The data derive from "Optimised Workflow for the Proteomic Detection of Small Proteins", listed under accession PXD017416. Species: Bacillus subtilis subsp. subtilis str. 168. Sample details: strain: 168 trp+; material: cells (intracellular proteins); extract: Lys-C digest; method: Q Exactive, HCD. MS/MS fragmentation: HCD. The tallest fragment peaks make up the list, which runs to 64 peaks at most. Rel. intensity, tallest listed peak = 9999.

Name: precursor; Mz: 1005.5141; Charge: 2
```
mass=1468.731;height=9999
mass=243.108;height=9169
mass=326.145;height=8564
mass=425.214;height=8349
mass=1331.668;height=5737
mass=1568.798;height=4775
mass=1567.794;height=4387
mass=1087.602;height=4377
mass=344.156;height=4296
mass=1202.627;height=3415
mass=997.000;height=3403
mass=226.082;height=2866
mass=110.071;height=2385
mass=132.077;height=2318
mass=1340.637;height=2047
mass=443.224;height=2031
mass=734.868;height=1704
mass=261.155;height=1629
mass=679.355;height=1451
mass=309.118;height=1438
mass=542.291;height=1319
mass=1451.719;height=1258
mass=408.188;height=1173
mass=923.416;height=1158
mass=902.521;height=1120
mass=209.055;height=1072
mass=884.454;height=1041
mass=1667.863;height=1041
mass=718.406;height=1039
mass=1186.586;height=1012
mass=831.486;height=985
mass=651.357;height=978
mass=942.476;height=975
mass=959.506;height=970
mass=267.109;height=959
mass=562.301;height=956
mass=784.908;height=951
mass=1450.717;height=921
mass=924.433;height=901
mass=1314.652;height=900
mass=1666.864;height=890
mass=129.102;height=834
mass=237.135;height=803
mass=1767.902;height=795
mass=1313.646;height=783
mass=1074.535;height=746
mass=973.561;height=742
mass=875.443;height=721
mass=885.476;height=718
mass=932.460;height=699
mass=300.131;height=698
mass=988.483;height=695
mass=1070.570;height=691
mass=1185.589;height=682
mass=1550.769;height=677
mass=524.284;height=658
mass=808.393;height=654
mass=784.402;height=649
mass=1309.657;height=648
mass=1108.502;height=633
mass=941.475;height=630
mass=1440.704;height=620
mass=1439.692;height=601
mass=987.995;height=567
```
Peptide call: NQTVVHEDNAAIRGMINK
Estimated probability: 0.99
Molecular formula: C83H140N28O28S
Theoretical neutral mass: 2009.0113 Da
Mass error: +1.2 ppm
Bonds covered: 14 of 17
Species: Bacillus subtilis
Observed mass: 2009.014 Da
Order not shown by the fragments: N1-Q2, G14-I16
Annotation: y2 at 261.155 | y5 at 562.301 | y6 at 718.406 | y7 at 831.486 | y8 at 902.521 | y9 at 973.561 | y10 at 1087.602 | y11 at 1202.627 | y12 at 1331.668 | y13 at 1468.731 | y13(2+) at 734.868 | y14 at 1567.794 | y14(2+) at 784.402 | y15 at 1666.864 | y16 at 1767.902 | y16(2+) at 884.454 | b2 at 243.108 | b3 at 344.156 | b4 at 443.224 | b5 at 542.291 | b6 at 679.355 | b7 at 808.393 | b8 at 923.416 | b10 at 1108.502 | b16(2+) at 875.443 | b17(2+) at 932.460 | y1-18 at 129.102 | y10-17 at 1070.570 | y12-17 at 1314.652 | y13-18 at 1450.717 | y14-17 at 1550.769 | b2-17 at 226.082 | b3-18 at 326.145 | b4-18 at 425.214 | b5-18 at 524.284 | a6 at 651.357 | p-17(2+) at 997.000 | internal VH at 237.135 | internal HE at 267.109 | immonium H at 110.071 | y14(2+) 13C at 784.908 | y13-18 13C at 1451.719 | y14 13C at 1568.798 | y15 13C at 1667.863